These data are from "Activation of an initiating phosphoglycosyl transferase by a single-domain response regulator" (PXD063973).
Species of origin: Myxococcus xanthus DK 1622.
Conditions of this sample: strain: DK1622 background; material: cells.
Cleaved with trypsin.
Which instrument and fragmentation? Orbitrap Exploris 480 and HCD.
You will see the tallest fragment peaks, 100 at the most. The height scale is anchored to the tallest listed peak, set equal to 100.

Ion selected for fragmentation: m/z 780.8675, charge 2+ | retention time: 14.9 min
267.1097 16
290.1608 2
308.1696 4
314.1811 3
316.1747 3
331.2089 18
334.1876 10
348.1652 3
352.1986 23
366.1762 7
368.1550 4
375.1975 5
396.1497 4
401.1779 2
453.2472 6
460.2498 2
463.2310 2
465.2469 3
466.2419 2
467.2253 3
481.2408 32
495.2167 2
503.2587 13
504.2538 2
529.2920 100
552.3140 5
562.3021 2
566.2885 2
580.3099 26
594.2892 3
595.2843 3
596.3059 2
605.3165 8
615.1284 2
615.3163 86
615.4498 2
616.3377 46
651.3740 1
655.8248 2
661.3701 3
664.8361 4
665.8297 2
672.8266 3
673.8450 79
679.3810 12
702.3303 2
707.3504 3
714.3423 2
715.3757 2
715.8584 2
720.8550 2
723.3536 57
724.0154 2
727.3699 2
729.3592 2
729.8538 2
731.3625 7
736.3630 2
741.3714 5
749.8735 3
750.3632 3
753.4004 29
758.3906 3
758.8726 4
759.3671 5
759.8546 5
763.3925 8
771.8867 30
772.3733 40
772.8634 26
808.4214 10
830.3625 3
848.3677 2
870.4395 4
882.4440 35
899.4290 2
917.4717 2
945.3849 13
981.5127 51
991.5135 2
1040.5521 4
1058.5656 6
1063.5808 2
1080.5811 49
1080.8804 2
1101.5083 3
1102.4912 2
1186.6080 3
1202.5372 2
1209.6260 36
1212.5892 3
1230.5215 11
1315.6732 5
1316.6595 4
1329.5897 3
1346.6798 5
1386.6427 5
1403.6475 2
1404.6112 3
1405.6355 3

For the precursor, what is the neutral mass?
1559.720 Da, found by subtracting 1.00728 from the m/z and multiplying the difference by 2.

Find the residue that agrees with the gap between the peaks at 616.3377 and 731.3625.
The spacing comes out at 115.0248. That corresponds to aspartate (D), residue mass 115.0269.

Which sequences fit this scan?
DTDGDGIRDGVEVGR 99%

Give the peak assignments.
y3	331.21
y4	460.25
y6	616.34
y7	731.36
y10^2	529.29
y12^2	615.32
y13^2	672.83
y14^2	723.35
b8	830.36
b9	945.38
b12	1230.52
b13	1329.59
y3-17	314.18
y7-17	714.34
y8-17	870.44
y10-17	1040.55
y12-17	1212.59
Apparently also in the isolation window: LTHEVVEHLQEAR (2+), giving b3 352.20, y3 375.20, b4 481.24, y4 503.26, b5 580.31, b6 679.38, y6 753.40, b7 808.42, y7 882.44, y8 981.51, b9 1058.57, y9 1080.58, y10 1209.63, y11 1346.68